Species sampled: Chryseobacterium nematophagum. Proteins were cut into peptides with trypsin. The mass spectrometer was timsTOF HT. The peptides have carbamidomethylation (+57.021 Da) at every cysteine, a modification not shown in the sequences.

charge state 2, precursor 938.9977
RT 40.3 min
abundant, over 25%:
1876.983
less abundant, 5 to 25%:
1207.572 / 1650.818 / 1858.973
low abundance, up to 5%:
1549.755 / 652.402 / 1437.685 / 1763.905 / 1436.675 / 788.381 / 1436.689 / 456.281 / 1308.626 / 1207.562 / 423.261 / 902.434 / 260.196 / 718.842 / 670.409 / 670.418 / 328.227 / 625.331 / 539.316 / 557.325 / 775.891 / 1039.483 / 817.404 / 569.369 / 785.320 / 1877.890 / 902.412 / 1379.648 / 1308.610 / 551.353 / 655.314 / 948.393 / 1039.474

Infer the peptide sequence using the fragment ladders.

Neutral precursor mass: 1875.981 Da, from m/z 938.9977 at charge 2+.

Stepping through the y ions from the C-terminus, beginning from water plus a proton (19.018):
y2 260.196: +241.178 = tentatively K + L/I, order unknown
y3 423.261: +163.065 = Y
y5 625.331: +202.070 = tentatively A + M, or D + S, order unknown
y6 788.381: +163.050 = Y
y7 902.434: +114.053 = N
y8 1039.483: +137.049 = H
y10 1207.572: +168.089 = tentatively A + P, order unknown
y11 1308.626: +101.054 = T
y12 1379.648: +71.022 = A
y13 1436.675: +57.027 = G
y14 1549.755: +113.080 = L/I
y15 1650.818: +101.063 = T
y16 1763.905: +113.087 = L/I
From the last y ion to the intact peptide (MH+): 113.08 = L/I

In the b series, reading runs from the N-terminus and begins at a proton (1.007):
b? 328.227: +327.220 = a stretch that the mass alone does not identify
b? 569.369: +241.142 = tentatively L/I + Q, order unknown
b? 670.409: +101.040 = T

Together the steps give LLTLGAT<168.089>HNY<202.070>Y<241.178>, with each open stretch written as its mass. L = Leu or Ile.

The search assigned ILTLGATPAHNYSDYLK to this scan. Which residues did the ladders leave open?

Gap 168.089 -> PA (168.090)
Gap 202.070 -> SD (202.059)
Gap 241.178 -> LK (241.179)
The whole peptide comes to 1875.973 Da, against 1875.981 measured.

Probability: 0.99
Interpreted peaks: 260.20 y2+, 328.23 b3+, 423.26 y3+, 551.35 b6-H2O+, 569.37 b6+, 625.33 y5+, 652.40 b7-H2O+, 670.41 b7+, 718.84 y13++, 788.38 y6+, 817.40 y15-NH3++, 902.43 y7+, 1039.48 y8+, 1207.57 y10+, 1308.63 y11+, 1379.65 y12+, 1436.68 y13+, 1436.69 b14-H2O+, 1437.69 b14-NH3+, 1549.76 y14+, 1650.82 y15+, 1763.91 y16+, 1876.98 parent+